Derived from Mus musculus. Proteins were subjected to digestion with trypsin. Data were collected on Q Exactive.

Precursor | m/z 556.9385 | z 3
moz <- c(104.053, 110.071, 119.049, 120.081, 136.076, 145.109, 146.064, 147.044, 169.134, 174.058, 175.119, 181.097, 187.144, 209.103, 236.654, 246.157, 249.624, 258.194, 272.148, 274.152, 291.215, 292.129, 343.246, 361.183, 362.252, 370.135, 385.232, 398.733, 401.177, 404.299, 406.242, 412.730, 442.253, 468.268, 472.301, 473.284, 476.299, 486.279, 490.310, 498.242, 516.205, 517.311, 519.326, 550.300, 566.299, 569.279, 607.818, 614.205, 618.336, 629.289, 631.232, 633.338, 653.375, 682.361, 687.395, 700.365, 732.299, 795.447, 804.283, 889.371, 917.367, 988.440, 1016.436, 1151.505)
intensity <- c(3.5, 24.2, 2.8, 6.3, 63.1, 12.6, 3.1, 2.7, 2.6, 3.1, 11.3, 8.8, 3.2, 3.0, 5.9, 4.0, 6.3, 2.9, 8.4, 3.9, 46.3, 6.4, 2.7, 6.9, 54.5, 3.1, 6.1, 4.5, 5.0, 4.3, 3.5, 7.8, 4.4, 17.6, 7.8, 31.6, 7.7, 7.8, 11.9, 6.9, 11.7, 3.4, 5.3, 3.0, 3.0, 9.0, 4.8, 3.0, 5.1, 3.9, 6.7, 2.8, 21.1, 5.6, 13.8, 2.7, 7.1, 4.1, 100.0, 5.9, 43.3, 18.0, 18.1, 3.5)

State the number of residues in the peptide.
Residue count: 12.

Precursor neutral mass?
1667.794 Da = 3 × (m/z − 1.00728).

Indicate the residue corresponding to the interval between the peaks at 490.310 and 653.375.
The difference is 163.065, which corresponds to tyrosine (Y), residue mass 163.063.

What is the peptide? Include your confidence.
- (ac)-MDDREDLVYQAK(itraq4) 0.99

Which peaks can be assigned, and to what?
104.053 = Imm-M, 136.076 = Imm-Y, 145.109 = cleaved tag, 146.064 = a1, 174.058 = b1, 291.215 = y1, 292.129 = int YQ, 362.252 = y2, 401.177 = int DRE, 472.301 = y3-H2O, 473.284 = y3-NH3, 490.310 = y3, 516.205 = int DDRE, 653.375 = y4, 804.283 = b6, 889.371 = a7, 917.367 = b7, 988.440 = a8, 1016.436 = b8

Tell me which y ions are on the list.
y1, y2, y3 and y4.

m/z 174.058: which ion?
m/z: 174.058 | Ion: b1 | Description: the first residue (M), charge 1+

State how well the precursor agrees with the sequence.
By calculation the m/z is 556.9388, which means an error of -0.6 ppm.

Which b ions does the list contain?
b1, b6, b7 and b8.